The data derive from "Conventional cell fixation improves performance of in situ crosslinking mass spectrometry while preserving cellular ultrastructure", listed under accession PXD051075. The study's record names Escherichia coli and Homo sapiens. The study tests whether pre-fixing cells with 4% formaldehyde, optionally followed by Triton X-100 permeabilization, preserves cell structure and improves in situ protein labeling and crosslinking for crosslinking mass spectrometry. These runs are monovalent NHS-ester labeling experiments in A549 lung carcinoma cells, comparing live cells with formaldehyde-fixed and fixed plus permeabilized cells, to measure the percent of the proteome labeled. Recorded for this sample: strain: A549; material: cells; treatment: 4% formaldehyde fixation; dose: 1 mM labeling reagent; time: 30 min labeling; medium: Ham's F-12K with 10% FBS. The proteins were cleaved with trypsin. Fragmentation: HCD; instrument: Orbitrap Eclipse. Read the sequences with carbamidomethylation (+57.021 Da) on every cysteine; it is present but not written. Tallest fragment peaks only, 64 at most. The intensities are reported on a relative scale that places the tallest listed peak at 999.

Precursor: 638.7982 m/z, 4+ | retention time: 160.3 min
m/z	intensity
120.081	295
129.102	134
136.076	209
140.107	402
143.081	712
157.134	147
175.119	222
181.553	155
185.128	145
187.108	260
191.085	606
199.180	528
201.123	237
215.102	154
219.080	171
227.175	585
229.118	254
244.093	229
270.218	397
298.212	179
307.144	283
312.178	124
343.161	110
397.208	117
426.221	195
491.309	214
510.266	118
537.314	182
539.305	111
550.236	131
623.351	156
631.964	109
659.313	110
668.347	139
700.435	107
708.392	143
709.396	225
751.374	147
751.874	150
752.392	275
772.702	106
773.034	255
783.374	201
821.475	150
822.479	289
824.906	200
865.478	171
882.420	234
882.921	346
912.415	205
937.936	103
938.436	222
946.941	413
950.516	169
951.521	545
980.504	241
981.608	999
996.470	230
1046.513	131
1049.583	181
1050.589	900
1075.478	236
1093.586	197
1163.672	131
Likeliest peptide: SMQDVVEDFK(prop)NKYEDEINHR
Confidence in the match: probable, 85%
Chemical formula: C109H166N30O39S; Calculated monoisotopic mass: 2551.1649 Da; Explained intensity: 31%; Backbone bonds with an ion: 15 of 19; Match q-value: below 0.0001; Source protein: Keratin, type II cytoskeletal 7 (KRT7, P08729); Protein positions: 168-187; Protein's organism: Homo sapiens; Measured neutral mass: 2551.164 Da; Residues whose order the peaks leave open: S1-M2, Q3-V5, N11-K12
Peak annotations:
y1: 175.12
y2: 312.18
y3: 426.22
y4: 539.31
y5: 668.35
y6: 783.37
y7: 912.42
y8: 1075.48
y10++: 659.31
y11++: 751.37
y12++: 824.91
y13++: 882.42
y14++: 946.94
y15++: 996.47
b2: 219.08
y14-H2O++: 937.94
y14-NH3++: 938.44
a2: 191.09
internal-QDV: 343.16
imm F: 120.08
imm Y: 136.08
y11++ isotope: 751.87
y13++ isotope: 882.92